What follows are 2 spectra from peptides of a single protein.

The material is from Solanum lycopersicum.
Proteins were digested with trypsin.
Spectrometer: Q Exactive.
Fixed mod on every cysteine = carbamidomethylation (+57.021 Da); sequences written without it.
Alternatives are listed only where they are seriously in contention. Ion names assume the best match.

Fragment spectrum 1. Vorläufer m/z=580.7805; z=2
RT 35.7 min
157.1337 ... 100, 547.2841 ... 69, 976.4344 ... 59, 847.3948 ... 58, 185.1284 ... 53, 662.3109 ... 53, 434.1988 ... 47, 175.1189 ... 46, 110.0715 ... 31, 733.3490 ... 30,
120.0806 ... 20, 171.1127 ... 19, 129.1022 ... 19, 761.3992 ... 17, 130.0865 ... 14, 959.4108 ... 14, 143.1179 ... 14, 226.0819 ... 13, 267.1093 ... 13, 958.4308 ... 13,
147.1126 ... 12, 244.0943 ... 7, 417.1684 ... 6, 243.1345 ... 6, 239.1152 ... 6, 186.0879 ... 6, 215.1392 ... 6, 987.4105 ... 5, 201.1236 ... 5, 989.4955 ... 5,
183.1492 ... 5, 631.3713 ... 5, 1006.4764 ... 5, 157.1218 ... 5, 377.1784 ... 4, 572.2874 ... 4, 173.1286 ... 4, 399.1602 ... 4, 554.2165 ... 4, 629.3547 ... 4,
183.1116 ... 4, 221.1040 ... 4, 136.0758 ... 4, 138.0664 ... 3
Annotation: 175.12 [y1], 377.18 [y3], 434.20 [y4], 547.28 [y5], 662.31 [y6], 733.35 [y7], 847.39 [y8], 976.43 [y9], 185.13 [b2], 958.43 [y9-18], 959.41 [y9-17], 157.13 [a2], 143.12 [int LG-28], 171.11 [int LG], 186.09 [int NA], 215.14 [int LE-28], 226.08 [int EN-18], 243.13 [int LE], 244.09 [int EN]
Candidates, best first:
- ALENADLGSDR: 0.99

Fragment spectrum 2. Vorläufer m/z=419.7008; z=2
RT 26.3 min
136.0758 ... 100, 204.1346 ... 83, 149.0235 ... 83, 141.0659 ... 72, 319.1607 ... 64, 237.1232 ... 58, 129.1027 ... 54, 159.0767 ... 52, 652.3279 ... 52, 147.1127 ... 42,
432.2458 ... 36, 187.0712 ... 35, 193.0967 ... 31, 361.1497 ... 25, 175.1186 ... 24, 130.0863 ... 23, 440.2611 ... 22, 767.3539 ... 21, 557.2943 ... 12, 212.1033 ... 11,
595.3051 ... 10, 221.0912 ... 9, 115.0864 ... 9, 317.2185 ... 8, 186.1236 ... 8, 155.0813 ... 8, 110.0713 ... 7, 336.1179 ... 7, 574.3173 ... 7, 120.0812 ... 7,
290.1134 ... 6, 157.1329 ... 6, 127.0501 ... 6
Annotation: 147.11 [y1], 204.13 [y2], 319.16 [y3], 432.25 [y4], 595.31 [y5], 652.33 [y6], 767.35 [y7], 187.07 [b2], 129.10 [y1-18], 130.09 [y1-17], 186.12 [y2-18], 159.08 [a2], 193.10 [int GY-28], 221.09 [int GY], 336.12 [int DGY], 136.08 [Y immonium]
Candidates, best first:
- ADGYIDGK: 0.99

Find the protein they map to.
3-oxoacyl-[acyl-carrier-protein] synthase I, chloroplastic (LOC101264039, A0A3Q7HM51).

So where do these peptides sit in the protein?
ADGYIDGK (111-118), ALENADLGSDR (137-147).

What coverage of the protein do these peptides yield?
19 of the 468 residues, or 4%.